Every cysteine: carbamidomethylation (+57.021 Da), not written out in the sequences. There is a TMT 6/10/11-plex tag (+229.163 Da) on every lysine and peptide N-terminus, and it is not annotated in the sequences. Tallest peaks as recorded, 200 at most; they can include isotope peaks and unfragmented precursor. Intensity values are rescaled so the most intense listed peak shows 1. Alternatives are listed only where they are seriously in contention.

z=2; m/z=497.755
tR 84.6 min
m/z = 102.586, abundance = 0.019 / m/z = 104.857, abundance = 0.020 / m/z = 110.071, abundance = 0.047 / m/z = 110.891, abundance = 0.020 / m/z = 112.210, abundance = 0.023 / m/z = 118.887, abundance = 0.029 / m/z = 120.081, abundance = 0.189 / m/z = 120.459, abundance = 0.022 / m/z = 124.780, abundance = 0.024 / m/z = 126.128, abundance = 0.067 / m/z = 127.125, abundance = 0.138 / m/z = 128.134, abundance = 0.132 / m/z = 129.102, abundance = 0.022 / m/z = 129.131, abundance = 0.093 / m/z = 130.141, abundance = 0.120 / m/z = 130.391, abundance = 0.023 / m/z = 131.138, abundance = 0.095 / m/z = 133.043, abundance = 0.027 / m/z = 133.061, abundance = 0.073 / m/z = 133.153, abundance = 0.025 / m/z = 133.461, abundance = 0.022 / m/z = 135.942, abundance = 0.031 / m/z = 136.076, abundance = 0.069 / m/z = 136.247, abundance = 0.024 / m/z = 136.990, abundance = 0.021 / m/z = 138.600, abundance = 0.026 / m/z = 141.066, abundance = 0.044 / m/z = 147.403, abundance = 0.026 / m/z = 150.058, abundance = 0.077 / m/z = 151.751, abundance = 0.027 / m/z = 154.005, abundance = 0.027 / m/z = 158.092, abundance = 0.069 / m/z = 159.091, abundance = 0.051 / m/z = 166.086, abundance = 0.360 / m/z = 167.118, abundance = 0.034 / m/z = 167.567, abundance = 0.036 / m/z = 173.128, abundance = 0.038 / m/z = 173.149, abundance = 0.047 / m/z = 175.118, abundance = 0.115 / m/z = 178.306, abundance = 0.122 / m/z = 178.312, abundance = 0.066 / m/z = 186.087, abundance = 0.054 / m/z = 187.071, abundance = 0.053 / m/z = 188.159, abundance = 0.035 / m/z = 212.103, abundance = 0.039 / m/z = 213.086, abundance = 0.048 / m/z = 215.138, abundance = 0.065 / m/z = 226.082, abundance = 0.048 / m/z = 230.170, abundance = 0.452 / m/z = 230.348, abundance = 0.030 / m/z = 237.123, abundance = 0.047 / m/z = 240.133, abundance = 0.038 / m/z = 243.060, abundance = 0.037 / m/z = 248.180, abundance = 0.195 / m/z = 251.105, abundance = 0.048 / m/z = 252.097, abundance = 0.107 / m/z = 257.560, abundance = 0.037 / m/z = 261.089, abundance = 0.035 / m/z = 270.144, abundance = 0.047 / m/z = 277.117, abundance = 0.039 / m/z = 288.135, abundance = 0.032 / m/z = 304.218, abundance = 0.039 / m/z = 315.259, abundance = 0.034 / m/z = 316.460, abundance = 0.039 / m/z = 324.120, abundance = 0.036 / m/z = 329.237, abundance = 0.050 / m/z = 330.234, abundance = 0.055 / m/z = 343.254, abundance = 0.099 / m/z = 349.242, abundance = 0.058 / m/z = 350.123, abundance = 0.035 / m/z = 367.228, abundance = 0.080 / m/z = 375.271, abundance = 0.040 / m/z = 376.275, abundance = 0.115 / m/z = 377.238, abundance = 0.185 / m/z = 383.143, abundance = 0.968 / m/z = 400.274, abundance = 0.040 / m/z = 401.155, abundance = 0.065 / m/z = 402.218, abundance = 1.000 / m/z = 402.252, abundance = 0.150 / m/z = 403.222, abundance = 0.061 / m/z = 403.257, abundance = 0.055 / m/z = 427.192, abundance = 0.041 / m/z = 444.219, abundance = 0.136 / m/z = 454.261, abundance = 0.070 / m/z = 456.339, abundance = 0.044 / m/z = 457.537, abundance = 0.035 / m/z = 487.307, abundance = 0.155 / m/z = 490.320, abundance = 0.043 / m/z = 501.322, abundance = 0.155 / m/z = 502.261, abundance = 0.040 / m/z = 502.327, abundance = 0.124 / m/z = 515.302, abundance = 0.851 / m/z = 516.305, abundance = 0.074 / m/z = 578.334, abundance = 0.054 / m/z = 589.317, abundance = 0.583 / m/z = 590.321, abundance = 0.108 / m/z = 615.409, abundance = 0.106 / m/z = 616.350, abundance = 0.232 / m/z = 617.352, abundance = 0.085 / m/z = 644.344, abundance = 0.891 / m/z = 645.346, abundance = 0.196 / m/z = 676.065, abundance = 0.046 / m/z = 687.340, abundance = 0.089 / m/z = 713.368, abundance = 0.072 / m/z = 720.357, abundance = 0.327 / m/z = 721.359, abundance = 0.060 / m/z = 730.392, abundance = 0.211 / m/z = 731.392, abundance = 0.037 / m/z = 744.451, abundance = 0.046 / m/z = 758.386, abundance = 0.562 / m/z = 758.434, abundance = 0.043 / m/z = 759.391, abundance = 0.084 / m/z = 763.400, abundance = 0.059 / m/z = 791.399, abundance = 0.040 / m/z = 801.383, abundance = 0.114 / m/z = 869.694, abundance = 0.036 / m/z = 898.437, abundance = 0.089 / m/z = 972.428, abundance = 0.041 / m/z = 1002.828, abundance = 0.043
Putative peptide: GDLENAF
Estimated confidence: highly likely, 85%
PTMs: only the fixed ones
Calculated monoisotopic mass: 993.4970 Da
Intensity explained: 46%
Source protein: Annexin A2 (Anxa2, P07356)
Measured neutral mass: 993.495 Da
Peak identities:
402.218 b2
644.344 b4
515.302 b3
758.386 b5
230.170 cleaved tag
166.086 y1
616.350 a4
730.392 a5
645.346 b4 isotope
120.081 Imm-F
487.307 a3
127.125 reporter ion
128.134 reporter ion
130.141 reporter ion
131.138 reporter ion
129.131 reporter ion
617.352 a4 isotope
759.391 b5 isotope
516.305 b3 isotope
126.128 reporter ion
403.222 b2 isotope
237.123 y2
731.392 a5 isotope

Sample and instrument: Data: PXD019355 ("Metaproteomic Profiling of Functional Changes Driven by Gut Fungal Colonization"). The origin of the sample is Mus musculus. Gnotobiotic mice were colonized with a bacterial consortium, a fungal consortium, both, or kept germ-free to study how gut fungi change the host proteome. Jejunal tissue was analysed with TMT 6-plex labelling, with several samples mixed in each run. Sample conditions: material: jejunal tissue. Peptides were produced with trypsin as the protease. Instrument: Orbitrap Fusion Lumos, HCD.